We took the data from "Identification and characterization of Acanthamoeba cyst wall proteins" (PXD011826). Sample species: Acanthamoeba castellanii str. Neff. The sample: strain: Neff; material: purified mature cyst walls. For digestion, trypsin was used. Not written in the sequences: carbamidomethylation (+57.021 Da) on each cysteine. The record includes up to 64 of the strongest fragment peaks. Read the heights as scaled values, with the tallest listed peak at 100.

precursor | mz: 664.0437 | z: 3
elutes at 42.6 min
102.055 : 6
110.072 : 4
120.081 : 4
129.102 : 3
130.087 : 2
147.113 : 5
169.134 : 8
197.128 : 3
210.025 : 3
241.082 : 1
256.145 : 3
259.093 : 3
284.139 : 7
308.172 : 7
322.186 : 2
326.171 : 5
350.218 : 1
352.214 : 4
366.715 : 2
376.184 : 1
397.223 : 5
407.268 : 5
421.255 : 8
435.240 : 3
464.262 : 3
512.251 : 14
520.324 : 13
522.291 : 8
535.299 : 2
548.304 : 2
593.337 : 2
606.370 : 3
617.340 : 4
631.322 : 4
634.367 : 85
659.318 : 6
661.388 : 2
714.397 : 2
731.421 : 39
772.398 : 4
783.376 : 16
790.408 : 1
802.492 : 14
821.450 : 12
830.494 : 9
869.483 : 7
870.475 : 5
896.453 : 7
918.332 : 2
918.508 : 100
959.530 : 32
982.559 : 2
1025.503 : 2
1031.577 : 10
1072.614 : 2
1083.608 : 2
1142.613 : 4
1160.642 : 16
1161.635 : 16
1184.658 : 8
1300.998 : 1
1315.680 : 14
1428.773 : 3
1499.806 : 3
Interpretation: VAHLVNPVELPWLDFLK
Match confidence: confident
Modifications: none
Chemical formula: C97H148N22O23
Precursor error: +0.3 ppm
Matched intensity: 78%
Bonds covered: 12 of 16
Protein match: NADbinding domain 4 domain containing protein (ACA1_115880, L8H4L6)
Residues: 916-932
Precursor neutral mass: 1989.109 Da
Annotation:
102.055 Imm-E
110.072 Imm-H
120.081 Imm-F
129.102 y1-H2O
130.087 y1-NH3
147.113 y1
169.134 int PV-CO
197.128 int PV
256.145 int PW-CO
284.139 int PW
308.172 b3
322.186 int AHL
326.171 int PVE
350.218 int HLV
376.184 int LDF
397.223 int LPW
407.268 y3
421.255 b4
464.262 int HLVN
512.251 int PWLD
520.324 b5
522.291 y4
606.370 a6
617.340 b6-NH3
634.367 b6
659.318 int PWLDF
714.397 b7-NH3
731.421 b7
772.398 int PWLDFL
802.492 a8
821.450 y6
830.494 b8
918.508 y7
959.530 b9
1072.614 b10
1142.613 y9-H2O
1160.642 y9